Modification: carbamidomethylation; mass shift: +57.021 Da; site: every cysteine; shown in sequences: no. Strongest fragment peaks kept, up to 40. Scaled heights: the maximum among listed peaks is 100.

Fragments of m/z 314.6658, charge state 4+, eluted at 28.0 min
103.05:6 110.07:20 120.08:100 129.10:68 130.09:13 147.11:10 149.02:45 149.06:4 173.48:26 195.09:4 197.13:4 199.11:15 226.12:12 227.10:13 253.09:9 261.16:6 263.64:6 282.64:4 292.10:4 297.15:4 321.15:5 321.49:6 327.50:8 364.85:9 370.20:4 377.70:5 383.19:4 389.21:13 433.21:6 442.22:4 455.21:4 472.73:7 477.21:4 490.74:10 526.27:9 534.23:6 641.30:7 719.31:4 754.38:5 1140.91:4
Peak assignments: imm F 120.08, y1-H2O 129.10, imm H 110.07, int(PE-CO) 199.11, y4 389.21, y1-NH3 130.09, int(PE) 227.10, y1 147.11, y9^2 490.74, int(DH) 253.09, y5 526.27, y9^3 327.50, y6 641.30, y8-H2O^2 433.21, y5^2 263.64, y2 261.16, y7 754.38, y6^2 321.15, y7^2 377.70, y10^3 370.20, int(HG) 195.09, y8^2 442.22, int(PEID) 455.21
Interpretation: FKPEIDHGANK
Confidence: 99%
Modified residues: none; Theoretical neutral mass: 1254.6357 Da; Intensity explained: 69%; Bond coverage: 9 of 10; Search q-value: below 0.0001; Source protein: L-ascorbate peroxidase (apx1, O49822); Residues: 86-96; Species: Chlamydomonas reinhardtii; Observed mass: 1254.634 Da; Order taken from the database: G8-A9

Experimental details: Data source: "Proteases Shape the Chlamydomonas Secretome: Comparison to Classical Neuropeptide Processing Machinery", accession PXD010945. Biological source: Chlamydomonas reinhardtii. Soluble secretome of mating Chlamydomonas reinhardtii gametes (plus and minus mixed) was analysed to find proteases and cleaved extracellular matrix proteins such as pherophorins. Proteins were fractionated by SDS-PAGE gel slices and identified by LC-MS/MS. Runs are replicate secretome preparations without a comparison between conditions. Sample details: material: soluble secretome of mating gametes; extract: SDS-PAGE gel slice, tryptic digest. Enzyme used for proteolysis: trypsin. Note that the data were acquired on Orbitrap Fusion with HCD fragmentation.